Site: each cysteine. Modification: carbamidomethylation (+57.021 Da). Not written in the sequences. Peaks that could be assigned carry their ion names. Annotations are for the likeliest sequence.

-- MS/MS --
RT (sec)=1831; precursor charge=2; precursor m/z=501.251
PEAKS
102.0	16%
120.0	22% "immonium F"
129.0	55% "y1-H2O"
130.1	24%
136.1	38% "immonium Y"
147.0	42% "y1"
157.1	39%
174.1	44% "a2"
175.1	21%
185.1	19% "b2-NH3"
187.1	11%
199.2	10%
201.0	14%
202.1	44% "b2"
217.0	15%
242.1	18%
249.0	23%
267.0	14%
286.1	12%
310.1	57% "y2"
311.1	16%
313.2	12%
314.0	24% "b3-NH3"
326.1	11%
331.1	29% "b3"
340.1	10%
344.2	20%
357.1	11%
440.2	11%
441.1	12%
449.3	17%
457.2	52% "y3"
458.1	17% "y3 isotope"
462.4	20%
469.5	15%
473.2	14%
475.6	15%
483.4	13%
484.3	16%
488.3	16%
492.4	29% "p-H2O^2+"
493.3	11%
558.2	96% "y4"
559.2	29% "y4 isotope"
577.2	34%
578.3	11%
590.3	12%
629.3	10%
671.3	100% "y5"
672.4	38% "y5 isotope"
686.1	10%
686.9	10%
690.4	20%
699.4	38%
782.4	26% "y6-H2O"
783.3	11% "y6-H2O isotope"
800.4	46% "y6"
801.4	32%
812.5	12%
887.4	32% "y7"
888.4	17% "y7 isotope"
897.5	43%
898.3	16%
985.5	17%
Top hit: NSELTFYK
Estimated confidence: near certain
Elemental formula: C46H68N10O15; Monoisotopic mass: 1000.4866 Da; Explained intensity: 55%; Cleavages seen: 7 of 7; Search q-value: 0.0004; Source protein: Isoform 2 of Spectrin beta chain, erythrocytic (SPTB, P11277-2); Species: Homo sapiens; Observed mass: 1000.487 Da; Order not shown by the fragments: none

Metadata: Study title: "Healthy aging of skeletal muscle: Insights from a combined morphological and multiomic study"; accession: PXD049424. Sample origin: Homo sapiens. Sample conditions: material: skeletal muscle biopsy; clinical group: healthy (no neuromuscular disorder); extract: whole tissue protein lysate, tryptic digest. Protease: trypsin. MS2 spectra: HCD, acquired on Orbitrap Fusion Lumos. Fragment masses are of low resolution, good to about 0.5 m/z.